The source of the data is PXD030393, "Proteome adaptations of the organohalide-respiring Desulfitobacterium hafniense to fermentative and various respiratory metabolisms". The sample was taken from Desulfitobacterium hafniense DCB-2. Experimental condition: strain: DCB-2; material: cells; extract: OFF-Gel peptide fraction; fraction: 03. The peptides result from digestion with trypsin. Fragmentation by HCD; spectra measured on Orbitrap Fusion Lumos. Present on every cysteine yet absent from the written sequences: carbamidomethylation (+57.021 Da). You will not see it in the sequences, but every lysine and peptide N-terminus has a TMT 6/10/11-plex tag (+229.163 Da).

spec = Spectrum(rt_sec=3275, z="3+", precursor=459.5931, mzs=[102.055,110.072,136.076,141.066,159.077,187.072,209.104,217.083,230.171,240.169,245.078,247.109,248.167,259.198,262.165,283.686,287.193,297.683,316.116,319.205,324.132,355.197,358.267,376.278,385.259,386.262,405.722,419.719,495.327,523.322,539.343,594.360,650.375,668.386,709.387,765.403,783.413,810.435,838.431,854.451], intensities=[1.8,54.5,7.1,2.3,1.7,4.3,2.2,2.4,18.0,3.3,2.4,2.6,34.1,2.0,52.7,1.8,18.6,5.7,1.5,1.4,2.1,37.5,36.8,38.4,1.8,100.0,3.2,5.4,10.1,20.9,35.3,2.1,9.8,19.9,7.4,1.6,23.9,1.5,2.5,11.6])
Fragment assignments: 376.278: y1, 539.343: y2, 668.386: y3, 783.413: y4, 854.451: y5, 287.193: b1, 386.262: b2, 523.322: b3, 262.165: b3++, 594.360: b4, 297.683: b4++, 709.387: b5, 355.197: b5++, 838.431: b6, 419.719: b6++, 650.375: y3-H2O, 765.403: y4-H2O, 259.198: a1, 358.267: a2, 495.327: a3, 810.435: a6, 159.077: int. AD-CO, 187.072: int. AD, 209.104: int. HA, 217.083: int. DE-CO, 245.078: int. DE, 316.116: int. ADE, 324.132: int. HAD, 102.055: immonium E, 110.072: immonium H, 136.076: immonium Y, 230.171: whole tag
Top hit: GVHADEYK (0.99)
Elemental formula: C56[13C]8H99N13[15N]2O18 | Calculated monoisotopic mass: 1375.7502 Da | Intensity explained: 91% | From protein: Polysulphide reductase NrfD (Dhaf_3359, B8G2M7) | Location: 174-181 | Organism: Desulfitobacterium hafniense | Stretches of unproven order: none